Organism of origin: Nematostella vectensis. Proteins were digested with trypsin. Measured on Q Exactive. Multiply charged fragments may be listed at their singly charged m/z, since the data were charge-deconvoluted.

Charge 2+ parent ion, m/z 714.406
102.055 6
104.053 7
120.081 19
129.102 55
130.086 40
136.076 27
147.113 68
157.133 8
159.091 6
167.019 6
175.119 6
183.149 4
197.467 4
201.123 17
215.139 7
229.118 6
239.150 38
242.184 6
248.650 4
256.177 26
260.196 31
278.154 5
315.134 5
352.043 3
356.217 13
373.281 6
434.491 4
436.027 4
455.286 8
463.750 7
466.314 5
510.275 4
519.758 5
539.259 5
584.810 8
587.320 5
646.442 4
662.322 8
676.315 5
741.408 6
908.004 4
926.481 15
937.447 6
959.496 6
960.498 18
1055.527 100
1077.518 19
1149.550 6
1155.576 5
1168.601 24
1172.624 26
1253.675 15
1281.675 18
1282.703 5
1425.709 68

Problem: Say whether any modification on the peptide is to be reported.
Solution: The answer is no.

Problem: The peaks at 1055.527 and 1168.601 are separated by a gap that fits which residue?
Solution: A gap of 113.074 fits leucine or isoleucine (L/I), residue mass 113.084.

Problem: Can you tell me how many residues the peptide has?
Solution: It contains 13 residues.

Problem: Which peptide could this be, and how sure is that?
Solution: {"VRPISGMGQELLK": "firm"}

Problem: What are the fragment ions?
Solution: 102.055 = E immonium, 104.053 = M immonium, 129.102 = y1-H2O, 130.086 = y1-NH3, 147.113 = y1, 201.123 = internal-IS, 239.150 = b2-NH3, 242.184 = y2-H2O, 256.177 = b2, 260.196 = y2, 356.217 = internal-ELL, 373.281 = y3, 463.750 = b9(2+), 466.314 = b4, 519.758 = b10-NH3(2+), 584.810 = b11(2+), 741.408 = b7, 926.481 = b9, 1055.527 = b10, 1168.601 = b11, 1172.624 = y11

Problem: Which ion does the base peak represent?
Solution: Ion b10 is the peak at m/z 1055.527: the first 10 residues (VRPISGMGQE), charge 1+.

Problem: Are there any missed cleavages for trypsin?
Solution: None.

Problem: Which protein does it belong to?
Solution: SH2 domain-containing protein (NEMVEDRAFT_v1g80195, A7RFH8), residues 116 to 128.

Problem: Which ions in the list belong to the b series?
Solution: b2, b4, b7, b9, b10 and b11.